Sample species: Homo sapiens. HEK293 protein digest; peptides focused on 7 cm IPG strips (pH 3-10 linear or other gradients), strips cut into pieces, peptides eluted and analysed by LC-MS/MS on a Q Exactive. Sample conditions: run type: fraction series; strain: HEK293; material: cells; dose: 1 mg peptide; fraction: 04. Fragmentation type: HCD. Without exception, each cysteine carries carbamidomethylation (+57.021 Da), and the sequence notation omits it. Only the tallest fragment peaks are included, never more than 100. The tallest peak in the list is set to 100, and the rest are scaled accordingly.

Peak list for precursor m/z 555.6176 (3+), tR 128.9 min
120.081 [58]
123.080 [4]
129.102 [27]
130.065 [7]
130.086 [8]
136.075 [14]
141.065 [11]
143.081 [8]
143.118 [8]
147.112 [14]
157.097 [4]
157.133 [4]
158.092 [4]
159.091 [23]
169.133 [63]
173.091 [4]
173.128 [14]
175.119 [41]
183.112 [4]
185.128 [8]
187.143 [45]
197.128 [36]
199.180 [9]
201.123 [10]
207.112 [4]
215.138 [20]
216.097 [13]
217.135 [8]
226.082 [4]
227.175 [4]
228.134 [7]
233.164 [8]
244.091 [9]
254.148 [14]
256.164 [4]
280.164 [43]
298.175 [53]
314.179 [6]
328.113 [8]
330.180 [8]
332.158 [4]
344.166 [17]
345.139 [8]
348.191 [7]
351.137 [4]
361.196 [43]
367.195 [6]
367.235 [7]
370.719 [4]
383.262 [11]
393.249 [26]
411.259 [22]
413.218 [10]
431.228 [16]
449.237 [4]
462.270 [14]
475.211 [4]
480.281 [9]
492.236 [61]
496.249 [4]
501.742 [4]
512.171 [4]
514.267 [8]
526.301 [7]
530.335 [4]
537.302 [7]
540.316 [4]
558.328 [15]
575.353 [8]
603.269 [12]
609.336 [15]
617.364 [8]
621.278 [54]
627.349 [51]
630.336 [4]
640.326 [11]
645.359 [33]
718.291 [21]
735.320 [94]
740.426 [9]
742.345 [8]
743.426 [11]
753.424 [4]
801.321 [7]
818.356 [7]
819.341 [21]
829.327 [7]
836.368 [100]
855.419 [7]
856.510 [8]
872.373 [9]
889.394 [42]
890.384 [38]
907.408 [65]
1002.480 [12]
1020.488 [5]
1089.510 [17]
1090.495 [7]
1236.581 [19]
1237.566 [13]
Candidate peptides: {"PVTIFSLATNEMWR": 0.99}
Modified residues: none; Precursor mass error: -4.9 ppm; Explained intensity: 78%; Cleavages seen: 12 of 13; From protein: Single-stranded DNA-binding protein, mitochondrial (SSBP1, Q04837); Location: 53-66; Observed mass: 1663.831 Da; Residues whose order the peaks leave open: P1-V2
Identified fragments: imm(F) = 120.08, int LA-CO = 157.13, y1-NH3 = 158.09, imm(W) = 159.09, a2 = 169.13, int AT = 173.09, int VT-CO = 173.13, y1 = 175.12, int VT-H2O = 183.11, int LA = 185.13, int TI-CO = 187.14, b2 = 197.13, int VT = 201.12, int TI = 215.14, int TN = 216.10, int NE-H2O = 226.08, int NE = 244.09, b3-H2O = 280.16, b3 = 298.18, int IFS-H2O = 330.18, y2-NH3 = 344.17, int TNE = 345.14, int IFS = 348.19, y2 = 361.20, a4 = 383.26, b4-H2O = 393.25, b4 = 411.26, int TIFS = 449.24, y3-NH3 = 475.21, y3 = 492.24, y8-H2O++ = 501.74, a5 = 530.34, b5-H2O = 540.32, b5 = 558.33, y4-H2O = 603.27, a6 = 617.36, y4 = 621.28, b6-H2O = 627.35, b6 = 645.36, y5-NH3 = 718.29, y5 = 735.32, b7-H2O = 740.43, y6-H2O = 818.36, y6-NH3 = 819.34, y6 = 836.37, y7-H2O = 889.39, y7-NH3 = 890.38, y7 = 907.41, y8-H2O = 1002.48, y8 = 1020.49, y9-H2O = 1089.51, y9-NH3 = 1090.50, y10-H2O = 1236.58, y10-NH3 = 1237.57